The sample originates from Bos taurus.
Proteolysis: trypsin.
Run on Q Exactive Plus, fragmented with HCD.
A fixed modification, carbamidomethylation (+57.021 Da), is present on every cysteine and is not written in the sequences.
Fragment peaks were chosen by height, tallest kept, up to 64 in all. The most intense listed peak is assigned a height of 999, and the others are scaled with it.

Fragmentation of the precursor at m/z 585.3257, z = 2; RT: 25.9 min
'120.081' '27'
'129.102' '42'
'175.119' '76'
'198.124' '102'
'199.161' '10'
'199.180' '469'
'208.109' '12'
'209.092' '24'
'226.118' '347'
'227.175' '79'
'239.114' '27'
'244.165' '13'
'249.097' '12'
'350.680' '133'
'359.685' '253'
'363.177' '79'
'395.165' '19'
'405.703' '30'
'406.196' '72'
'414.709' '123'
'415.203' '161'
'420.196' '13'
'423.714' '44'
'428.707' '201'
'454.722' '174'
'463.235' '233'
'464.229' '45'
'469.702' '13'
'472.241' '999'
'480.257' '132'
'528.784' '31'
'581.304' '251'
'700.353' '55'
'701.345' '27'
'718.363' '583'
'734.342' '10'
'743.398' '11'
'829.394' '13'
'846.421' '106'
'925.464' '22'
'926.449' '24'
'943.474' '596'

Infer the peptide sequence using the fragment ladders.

Taking the precursor at m/z 585.3257 with its charge of 2+, we get a neutral mass of 1168.637 Da.

y-ion series, C-terminus onward, starting at 19.018 (water plus a proton):
y1 175.119: +156.101 = R
y? 480.257: +305.138 = a gap that this step does not resolve
y? 581.304: +101.047 = T
y? 718.363: +137.059 = H
y? 846.421: +128.058 = Q
y? 943.474: +97.053 = P
How far from the last y ion to MH+? 226.17 = perhaps L/I + L/I

Together the steps give (226.17 Da)PQHT(305.138 Da)R, with each open stretch written as its mass.

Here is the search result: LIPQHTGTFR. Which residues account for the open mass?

LI weighs 226.168, for the gap of 226.17.
GTF weighs 305.138, for the gap of 305.138.
Its calculated mass is 1168.635 Da, and the precursor gives 1168.637.

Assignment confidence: 99%
Fragment ions:
y1	175.119
y4	480.257
y5	581.304
y6	718.363
y6^2+	359.685
y7	846.421
y7^2+	423.714
y8	943.474
y8^2+	472.241
y9^2+	528.784
b2	227.175
y6-18	700.353
y6-18^2+	350.680
y7-17	829.394
y7-18^2+	414.709
y7-17^2+	415.203
y8-18	925.464
y8-17	926.449
a2	199.180
int PQ-28	198.124
int PQ	226.118
int HT	239.114
int PQH	363.177
F immonium	120.081